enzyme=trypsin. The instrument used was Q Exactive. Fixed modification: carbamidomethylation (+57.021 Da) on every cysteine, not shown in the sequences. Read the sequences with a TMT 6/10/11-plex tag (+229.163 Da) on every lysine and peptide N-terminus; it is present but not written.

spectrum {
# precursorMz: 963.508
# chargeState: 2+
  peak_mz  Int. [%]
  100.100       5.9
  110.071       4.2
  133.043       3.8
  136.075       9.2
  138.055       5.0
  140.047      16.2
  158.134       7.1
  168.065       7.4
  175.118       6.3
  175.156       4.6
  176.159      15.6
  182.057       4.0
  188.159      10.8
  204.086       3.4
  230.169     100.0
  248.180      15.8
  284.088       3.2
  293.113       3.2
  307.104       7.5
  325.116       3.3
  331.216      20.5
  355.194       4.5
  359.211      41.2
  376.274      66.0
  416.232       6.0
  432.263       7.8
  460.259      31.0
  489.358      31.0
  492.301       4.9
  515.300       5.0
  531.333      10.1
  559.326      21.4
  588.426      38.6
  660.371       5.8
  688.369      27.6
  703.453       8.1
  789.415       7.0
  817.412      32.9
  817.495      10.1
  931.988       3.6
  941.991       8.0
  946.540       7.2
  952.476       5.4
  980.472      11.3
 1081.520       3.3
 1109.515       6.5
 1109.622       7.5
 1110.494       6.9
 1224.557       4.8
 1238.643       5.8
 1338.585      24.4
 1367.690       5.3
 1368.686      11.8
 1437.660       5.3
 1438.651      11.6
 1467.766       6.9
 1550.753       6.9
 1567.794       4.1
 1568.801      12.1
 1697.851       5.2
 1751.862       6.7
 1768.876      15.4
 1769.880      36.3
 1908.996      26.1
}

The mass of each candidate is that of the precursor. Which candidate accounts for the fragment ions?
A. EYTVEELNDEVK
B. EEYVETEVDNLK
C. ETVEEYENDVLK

C; ETVEEYENDVLK.

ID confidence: confident, 99%
Explained peaks: 136.075 imm Y | 230.169 cleaved tag | 293.113 int. EY | 331.216 a_1+ | 359.211 b_1+ | 376.274 y_1+ | 432.263 a_2+ | 460.259 b_2+ | 489.358 y_2+ | 531.333 a_3+ | 559.326 b_3+ | 588.426 y_3+ | 660.371 a_4+ | 688.369 b_4+ | 703.453 y_4+ | 789.415 a_5+ | 817.412 b_5+ | 817.495 y_5+ | 946.540 y_6+ | 952.476 a_6+ | 980.472 b_6+ | 1081.520 a_7+ | 1109.515 b_7+ | 1238.643 y_8+ | 1338.585 b_9+ | 1367.690 y_9+ | 1437.660 b_10+ | 1567.794 y_11+